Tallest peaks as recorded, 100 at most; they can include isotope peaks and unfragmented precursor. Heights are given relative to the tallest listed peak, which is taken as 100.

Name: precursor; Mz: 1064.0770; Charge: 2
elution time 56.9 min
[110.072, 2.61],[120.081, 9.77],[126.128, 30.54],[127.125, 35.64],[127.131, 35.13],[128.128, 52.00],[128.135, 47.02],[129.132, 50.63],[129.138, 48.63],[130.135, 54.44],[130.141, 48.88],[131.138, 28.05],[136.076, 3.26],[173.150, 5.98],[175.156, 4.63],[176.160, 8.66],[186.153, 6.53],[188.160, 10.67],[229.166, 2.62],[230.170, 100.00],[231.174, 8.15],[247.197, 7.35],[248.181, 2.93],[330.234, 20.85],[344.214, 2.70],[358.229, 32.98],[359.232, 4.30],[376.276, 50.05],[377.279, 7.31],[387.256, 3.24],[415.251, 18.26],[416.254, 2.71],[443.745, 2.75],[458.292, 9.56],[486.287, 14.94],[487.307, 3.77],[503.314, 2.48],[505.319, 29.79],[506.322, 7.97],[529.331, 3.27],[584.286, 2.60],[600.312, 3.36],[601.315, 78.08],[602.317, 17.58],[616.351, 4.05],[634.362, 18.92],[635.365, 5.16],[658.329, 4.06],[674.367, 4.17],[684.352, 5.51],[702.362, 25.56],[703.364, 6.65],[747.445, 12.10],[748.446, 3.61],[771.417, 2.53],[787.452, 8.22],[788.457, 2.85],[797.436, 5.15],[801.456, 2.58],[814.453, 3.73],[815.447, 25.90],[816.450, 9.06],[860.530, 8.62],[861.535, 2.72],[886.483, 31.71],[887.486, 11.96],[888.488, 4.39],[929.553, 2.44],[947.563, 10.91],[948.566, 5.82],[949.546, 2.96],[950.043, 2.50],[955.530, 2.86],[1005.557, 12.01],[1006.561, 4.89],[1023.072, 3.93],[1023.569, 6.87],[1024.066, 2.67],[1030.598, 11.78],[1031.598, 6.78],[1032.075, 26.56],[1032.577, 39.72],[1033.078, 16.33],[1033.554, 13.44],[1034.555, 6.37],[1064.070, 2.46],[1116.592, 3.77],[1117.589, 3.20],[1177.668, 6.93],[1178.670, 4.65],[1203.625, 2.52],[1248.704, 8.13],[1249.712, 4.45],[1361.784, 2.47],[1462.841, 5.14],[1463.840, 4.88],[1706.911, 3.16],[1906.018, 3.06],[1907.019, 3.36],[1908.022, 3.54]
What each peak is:
120.081 → imm F
126.128 → reporter
127.125 → reporter
127.131 → reporter
128.128 → reporter
128.135 → reporter
129.132 → reporter
129.138 → reporter
130.135 → reporter
130.141 → reporter
131.138 → reporter
230.170 → tag ion
231.174 → tag ion M+1
330.234 → a1
358.229 → b1
359.232 → b1 M+1
376.276 → y1
377.279 → y1 M+1
387.256 → a2
415.251 → b2
416.254 → b2 M+1
458.292 → a3
486.287 → b3
487.307 → y2-H2O
505.319 → y2
506.322 → y2 M+1
584.286 → b4-NH3
601.315 → b4
602.317 → b4 M+1
616.351 → y3-H2O
634.362 → y3
635.365 → y3 M+1
674.367 → a5
684.352 → b5-H2O
702.362 → b5
703.364 → b5 M+1
747.445 → y4
748.446 → y4 M+1
787.452 → a6
788.457 → a6 M+1
797.436 → b6-H2O
815.447 → b6
816.450 → b6 M+1
860.530 → y5
861.535 → y5 M+1
886.483 → b7
887.486 → b7 M+1
888.488 → b7 M+2
929.553 → y6-H2O
947.563 → y6
948.566 → y6 M+1
1005.557 → a8
1006.561 → a8 M+1
1030.598 → y7-CH4SO
1031.598 → y7-CH4SO M+1
1032.075 → parent-CH4SO 2+
1032.577 → parent-CH4SO 2+ M+1
1033.078 → parent-CH4SO 2+ M+2
1033.554 → b8
1034.555 → b8 M+1
1064.070 → parent 2+
1116.592 → b9-CH4SO
1117.589 → b9-CH4SO M+1
1177.668 → y8-CH4SO
1178.670 → y8-CH4SO M+1
1203.625 → b10-CH4SO
1248.704 → y9-CH4SO
1249.712 → y9-CH4SO M+1
1361.784 → y10-CH4SO
1462.841 → y11-CH4SO
1463.840 → y11-CH4SO M+1
What it could be:
1. [TMT6plex]-QGADTLAFM[Oxidation]SLLEEK[TMT6plex] [0.99]
Modifications: a TMT 6/10/11-plex tag on the N-terminus, oxidation on M9 and a TMT 6/10/11-plex tag on K15; Molecular formula: C88[13C]8H157N19[15N]2O30S; Explained intensity: 91%; Bonds covered: 14 of 14; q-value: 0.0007; Protein match: Metaxin-1 (Mtx1, P47802); Measured neutral mass: 2126.139 Da; Residues whose order the peaks leave open: none

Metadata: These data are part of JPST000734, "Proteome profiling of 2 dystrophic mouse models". Sampled organism(s): Mus musculus. The proteins were cleaved with trypsin. The instrument in this experiment was Q Exactive; ions were fragmented by HCD.